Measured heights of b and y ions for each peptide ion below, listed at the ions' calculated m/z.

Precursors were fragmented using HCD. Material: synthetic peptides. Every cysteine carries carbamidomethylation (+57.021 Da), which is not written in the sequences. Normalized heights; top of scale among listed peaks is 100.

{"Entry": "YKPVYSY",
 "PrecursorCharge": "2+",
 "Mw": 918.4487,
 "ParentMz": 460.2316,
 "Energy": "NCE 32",
 "peaks": {"182.0812": [100, "y1"],"269.1132": [63, "y2"],"292.1656": [16, "b2"],"389.2183": [2, "b3"],"432.1765": [8, "y3"],"488.2867": [18, "b4"],"628.2977": [10, "y5"],"651.3501": [3, "b5"],"738.3821": [7, "b6"],"756.3926": [11, "y6"]}}

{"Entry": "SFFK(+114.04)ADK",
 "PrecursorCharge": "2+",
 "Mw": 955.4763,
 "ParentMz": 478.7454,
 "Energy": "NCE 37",
 "peaks": {"147.1128": [28, "y1"],"235.1077": [34, "b2"],"262.1397": [30, "y2"],"333.1768": [85, "y3"],"361.6952": [4, "y5^2"],"382.1761": [2, "b3"],"435.2294": [2, "y6^2"],"575.3148": [66, "y4"],"722.3832": [100, "y5"],"869.4516": [4, "y6"]}}

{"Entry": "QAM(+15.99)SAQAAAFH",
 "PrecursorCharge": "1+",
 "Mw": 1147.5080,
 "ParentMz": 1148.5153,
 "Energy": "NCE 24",
 "peaks": {"156.0768": [8, "y1"],"303.1452": [10, "y2"],"347.1384": [5, "b3"],"374.1823": [22, "y3"],"434.1704": [4, "b4"],"445.2194": [31, "y4"],"505.2075": [13, "b5"],"516.2565": [39, "y5"],"633.2661": [14, "b6"],"644.3151": [26, "y6"],"704.3032": [33, "b7"],"715.3522": [12, "y7"],"775.3403": [42, "b8"],"802.3842": [17, "y8"],"846.3774": [77, "b9"],"949.4196": [17, "y9"],"993.4459": [100, "b10"],"1020.4567": [5, "y10"]}}

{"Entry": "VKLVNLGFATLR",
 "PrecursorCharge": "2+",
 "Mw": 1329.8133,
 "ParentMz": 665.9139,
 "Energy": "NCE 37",
 "peaks": {"175.1190": [31, "y1"],"228.1707": [48, "b2"],"288.2030": [6, "y2"],"341.2547": [50, "b3"],"389.2507": [7, "y3"],"440.3231": [7, "b4"],"460.2878": [11, "y4"],"554.3661": [1, "b5"],"607.3562": [12, "y5"],"616.3797": [11, "y11^2"],"664.3777": [78, "y6"],"667.4501": [2, "b6"],"777.4617": [37, "y7"],"891.5047": [100, "y8"],"990.5731": [91, "y9"],"1103.6571": [97, "y10"],"1231.7521": [2, "y11"]}}

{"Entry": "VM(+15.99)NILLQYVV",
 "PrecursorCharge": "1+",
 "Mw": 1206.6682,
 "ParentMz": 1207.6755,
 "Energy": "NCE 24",
 "peaks": {"474.2381": [15, "b4"],"508.2766": [8, "y4"],"587.3221": [24, "b5"],"700.4062": [27, "b6"],"828.4648": [48, "b7"],"991.5281": [93, "b8"],"1090.5966": [100, "b9"]}}

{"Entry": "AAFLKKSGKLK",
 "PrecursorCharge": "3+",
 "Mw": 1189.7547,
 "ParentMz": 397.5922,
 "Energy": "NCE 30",
 "peaks": {"143.0815": [31, "b2"],"147.1128": [20, "y1"],"260.1969": [11, "y2"],"266.6763": [5, "y5^2"],"290.1499": [6, "b3"],"394.7713": [30, "y7^2"],"445.3133": [6, "y4"],"451.3133": [44, "y8^2"],"524.8475": [100, "y9^2"],"532.3453": [31, "y5"],"560.3661": [63, "y10^2"],"660.4403": [42, "y6"],"788.5353": [32, "y7"],"901.6193": [4, "y8"]}}